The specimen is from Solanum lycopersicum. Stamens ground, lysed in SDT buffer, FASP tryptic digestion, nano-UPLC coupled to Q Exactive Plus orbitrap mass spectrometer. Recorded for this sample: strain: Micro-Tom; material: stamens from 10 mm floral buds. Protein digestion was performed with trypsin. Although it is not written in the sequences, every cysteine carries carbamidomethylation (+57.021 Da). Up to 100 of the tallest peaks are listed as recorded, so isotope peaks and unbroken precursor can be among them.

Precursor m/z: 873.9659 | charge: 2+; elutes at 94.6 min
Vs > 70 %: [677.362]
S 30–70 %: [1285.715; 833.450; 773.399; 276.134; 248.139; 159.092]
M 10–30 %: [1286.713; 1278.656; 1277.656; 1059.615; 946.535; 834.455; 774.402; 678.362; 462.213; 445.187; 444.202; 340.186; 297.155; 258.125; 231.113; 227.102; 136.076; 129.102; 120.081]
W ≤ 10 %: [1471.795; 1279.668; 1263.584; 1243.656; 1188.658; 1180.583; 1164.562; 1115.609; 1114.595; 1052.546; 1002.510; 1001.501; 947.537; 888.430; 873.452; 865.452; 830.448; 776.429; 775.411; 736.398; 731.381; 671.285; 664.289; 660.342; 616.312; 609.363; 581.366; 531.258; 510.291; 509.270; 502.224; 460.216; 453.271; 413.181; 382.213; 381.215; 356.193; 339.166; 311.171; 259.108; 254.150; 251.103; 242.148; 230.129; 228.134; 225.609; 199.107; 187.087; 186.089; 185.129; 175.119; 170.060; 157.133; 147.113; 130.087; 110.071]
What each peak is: y6 = 677.362, W immonium = 159.092, y12 = 1285.715, y8 = 833.450, a2 = 248.139, b2 = 276.134, internal PE = 227.102, b3 = 462.213, y12 M+1 = 1286.713, internal PEL = 340.186, y6 M+1 = 678.362, y9 = 946.535, b2-H2O = 258.125, Y immonium = 136.076, internal PAQ = 297.155, F immonium = 120.081, y10 = 1059.615, y8 M+1 = 834.455, y1-H2O = 129.102, b3-NH3 = 445.187, b3-H2O = 444.202, y13 = 1471.795, internal PELIG = 510.291, internal PELI = 453.271, internal PELIGV = 609.363, y1 = 147.113, parent-NH3 2+ = 865.452, internal PAQYA = 531.258, y9 M+1 = 947.537, y11 = 1188.658, y3 = 381.215, y7 = 776.429, internal PE-CO = 199.107, internal PAQY = 460.216, y1-NH3 = 130.087, internal WPE = 413.181, b9-H2O = 1052.546, b5-NH3 = 671.285, internal GVP = 254.150, b2-NH3 = 259.108, y13 2+ = 736.398, y4 = 509.270
Hits: {"QFWPELIGVPAQYAK": "99%"}
Mods: none; Molecular formula: C85H123N19O21; Calculated monoisotopic mass: 1745.9141 Da; Backbone bonds with an ion: 11 of 14; From protein: Wound-induced proteinase inhibitor 1 (LOC101247557, A0A3Q7I868); Position in protein: 49-63; Precursor neutral mass: 1745.917 Da